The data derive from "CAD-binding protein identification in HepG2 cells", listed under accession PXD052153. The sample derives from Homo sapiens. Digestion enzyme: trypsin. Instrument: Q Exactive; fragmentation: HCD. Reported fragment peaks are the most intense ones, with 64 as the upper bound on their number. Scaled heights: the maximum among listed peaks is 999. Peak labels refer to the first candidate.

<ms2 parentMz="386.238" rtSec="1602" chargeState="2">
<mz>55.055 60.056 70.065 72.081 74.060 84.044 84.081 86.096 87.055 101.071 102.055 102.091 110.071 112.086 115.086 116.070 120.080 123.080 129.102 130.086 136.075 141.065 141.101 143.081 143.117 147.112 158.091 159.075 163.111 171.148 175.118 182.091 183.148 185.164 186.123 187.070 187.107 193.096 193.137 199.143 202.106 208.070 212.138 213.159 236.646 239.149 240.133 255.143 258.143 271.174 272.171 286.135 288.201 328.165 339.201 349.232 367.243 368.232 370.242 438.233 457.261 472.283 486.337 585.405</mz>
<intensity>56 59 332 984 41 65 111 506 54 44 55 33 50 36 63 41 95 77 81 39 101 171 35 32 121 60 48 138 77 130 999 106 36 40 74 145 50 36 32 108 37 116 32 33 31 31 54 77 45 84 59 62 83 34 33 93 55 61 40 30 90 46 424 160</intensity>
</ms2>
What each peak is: 175.118 (y1), 288.201 (y2), 486.337 (y4), 585.405 (y5), 187.070 (b2), 286.135 (b3), 158.091 (y1-NH3), 271.174 (y2-NH3), 370.242 (y3-NH3), 159.075 (a2), 258.143 (a3), 171.148 (VV-CO internal), 185.164 (VL-CO internal), 199.143 (VV internal), 213.159 (VL internal), 72.081 (imm V), 86.096 (imm L/I), 112.086 (imm R-NH3)
Candidates:
1. ADVVVLR (0.80)
2. anything else (0.20)